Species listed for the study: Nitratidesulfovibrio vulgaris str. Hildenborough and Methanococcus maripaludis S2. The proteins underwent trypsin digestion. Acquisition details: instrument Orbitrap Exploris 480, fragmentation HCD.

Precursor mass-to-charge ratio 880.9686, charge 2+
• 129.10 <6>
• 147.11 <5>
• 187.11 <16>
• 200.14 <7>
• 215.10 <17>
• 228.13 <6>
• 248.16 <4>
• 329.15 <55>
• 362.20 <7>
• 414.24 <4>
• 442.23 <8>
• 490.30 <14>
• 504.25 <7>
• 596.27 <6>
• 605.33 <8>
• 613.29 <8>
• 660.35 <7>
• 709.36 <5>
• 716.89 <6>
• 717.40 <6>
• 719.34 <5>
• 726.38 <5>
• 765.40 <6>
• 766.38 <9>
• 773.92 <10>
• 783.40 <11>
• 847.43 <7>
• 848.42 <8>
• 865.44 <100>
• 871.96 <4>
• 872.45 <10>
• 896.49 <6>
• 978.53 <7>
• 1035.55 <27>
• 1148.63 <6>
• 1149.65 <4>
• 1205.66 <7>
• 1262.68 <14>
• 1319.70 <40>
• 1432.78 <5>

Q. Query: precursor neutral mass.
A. Applying (m/z − 1.00728) × 2 yields 1759.923 Da.

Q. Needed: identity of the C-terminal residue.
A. K (lysine).

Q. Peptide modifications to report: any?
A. No modification to report.

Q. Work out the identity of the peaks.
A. 147.11 [y1 +K]; 248.16 [y2 +T]; 362.20 [y3 +N]; 490.30 [y4 +K]; 605.33 [y5 +D]; 865.44 [y7 +PY]; 978.53 [y8 +I]; 1035.55 [y9 +G]; 1148.63 [y10 +L]; 1205.66 [y11 +G]; 1262.68 [y12 +G]; 1319.70 [y13 +G]; 660.35 [y13²⁺]; 1432.78 [y14 +L]; 716.89 [y14²⁺]; 773.92 [y15²⁺ +N]; 215.10 [b2 +DV]; 329.15 [b3 +N]; 442.23 [b4 +L]; 613.29 [b7 +GGG]; 726.38 [b8 +L]; 783.40 [b9 +G]; 896.49 [b10 +I]; 129.10 [y1-H2O]; 847.43 [y7-H2O]; 848.42 [y7-NH3]; 596.27 [b7-NH3]; 709.36 [b8-NH3]; 765.40 [b9-H2O]; 766.38 [b9-NH3]; 187.11 [a2]; 414.24 [a4]; 871.96 [parent-H2O²⁺]; 872.45 [parent-NH3²⁺]; 200.14 [int. NL-CO]; 228.13 [int. NL]; 504.25 [int. PYDK]; 719.34 [int. PYDKNT]; 717.40 [y14²⁺ isotope]

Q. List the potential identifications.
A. DVNLGGGLGIPYDKNTK, probability 99%

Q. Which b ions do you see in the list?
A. b2, b3, b4, b7, b8, b9 and b10.